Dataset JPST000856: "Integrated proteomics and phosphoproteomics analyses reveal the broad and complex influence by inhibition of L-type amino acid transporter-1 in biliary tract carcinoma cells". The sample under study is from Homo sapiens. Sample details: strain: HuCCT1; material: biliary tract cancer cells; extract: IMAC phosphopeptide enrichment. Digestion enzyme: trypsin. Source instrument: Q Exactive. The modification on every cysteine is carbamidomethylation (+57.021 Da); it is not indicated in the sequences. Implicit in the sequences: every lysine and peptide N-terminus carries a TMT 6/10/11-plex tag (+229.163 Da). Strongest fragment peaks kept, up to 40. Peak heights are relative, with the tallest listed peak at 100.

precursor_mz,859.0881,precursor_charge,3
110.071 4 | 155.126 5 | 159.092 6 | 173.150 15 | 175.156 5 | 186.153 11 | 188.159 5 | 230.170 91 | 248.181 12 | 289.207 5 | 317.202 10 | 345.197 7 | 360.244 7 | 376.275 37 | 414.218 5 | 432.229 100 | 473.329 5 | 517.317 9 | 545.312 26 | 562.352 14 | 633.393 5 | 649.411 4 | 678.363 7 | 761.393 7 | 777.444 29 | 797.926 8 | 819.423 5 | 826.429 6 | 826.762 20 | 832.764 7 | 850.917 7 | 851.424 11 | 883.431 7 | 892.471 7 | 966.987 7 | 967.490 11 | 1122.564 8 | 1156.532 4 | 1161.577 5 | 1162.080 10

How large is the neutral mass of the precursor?
The expression (m/z − 1.00728) × 3 evaluates to 2574.242 Da.

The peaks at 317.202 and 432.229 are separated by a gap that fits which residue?
A gap of 115.027 fits aspartate (D), residue mass 115.027.

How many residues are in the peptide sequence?
17 residues in total.

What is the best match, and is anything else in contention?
{"SDLPGS(ph)DKDTEDGSAWK": "firm"}

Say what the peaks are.
159.092 -> immonium W | 230.170 -> cleaved tag | 289.207 -> a1 | 317.202 -> b1 | 376.275 -> y1 | 414.218 -> b2-H2O | 432.229 -> b2 | 517.317 -> a3 | 545.312 -> b3 | 562.352 -> y2 | 633.393 -> y3 | 678.363 -> b9-H3PO4^2 | 777.444 -> y5 | 797.926 -> y10^2 | 826.429 -> precursor-H3PO4^3 | 850.917 -> b12-H3PO4^2 | 851.424 -> b12-H3PO4^2 M+1 | 883.431 -> b7-H3PO4 | 892.471 -> y6 | 966.987 -> y14-H3PO4^2 | 967.490 -> y14-H3PO4^2 M+1 | 1122.564 -> y8

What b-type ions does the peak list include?
b1, b2 and b3.

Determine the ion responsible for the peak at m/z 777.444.
The peak at m/z 777.444 is assigned to y5, which represents the last 5 residues (GSAWK), charge 1+.

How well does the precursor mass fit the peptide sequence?
Computed m/z 859.0893, giving -1.3 ppm error.

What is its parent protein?
Na(+)/H(+) exchange regulatory cofactor NHE-RF2 (NHERF2, Q15599), residues 275 to 291.